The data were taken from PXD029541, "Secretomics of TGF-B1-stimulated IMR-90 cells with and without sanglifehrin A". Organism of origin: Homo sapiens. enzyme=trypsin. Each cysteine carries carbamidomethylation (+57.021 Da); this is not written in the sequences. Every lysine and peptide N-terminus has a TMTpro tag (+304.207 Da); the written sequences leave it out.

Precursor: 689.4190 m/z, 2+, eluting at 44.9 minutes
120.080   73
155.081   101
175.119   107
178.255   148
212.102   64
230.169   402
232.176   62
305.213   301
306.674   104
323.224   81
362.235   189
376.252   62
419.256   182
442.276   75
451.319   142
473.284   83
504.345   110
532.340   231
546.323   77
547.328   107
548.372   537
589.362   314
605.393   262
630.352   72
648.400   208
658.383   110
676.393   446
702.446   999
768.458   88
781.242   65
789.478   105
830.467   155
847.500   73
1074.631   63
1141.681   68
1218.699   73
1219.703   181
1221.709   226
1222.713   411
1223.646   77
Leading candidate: GGLGSPGPK, near certain
Modified residues: only the fixed ones | Calculated mass: 1376.8273 Da | Mass error: -2.8 ppm | Explained intensity: 61% | From protein: Collagen alpha-1(III) chain (COL3A1, P02461) | Organism: Homo sapiens
Explained peaks:
mz,ion
155.081,int(PG)
305.213,intact tag
362.235,b1
419.256,b2
451.319,y1
504.345,a3
532.340,b3
548.372,y2
589.362,b4
605.393,y3
648.400,a5
658.383,b5-18
676.393,b5
702.446,y4
789.478,y5
830.467,b7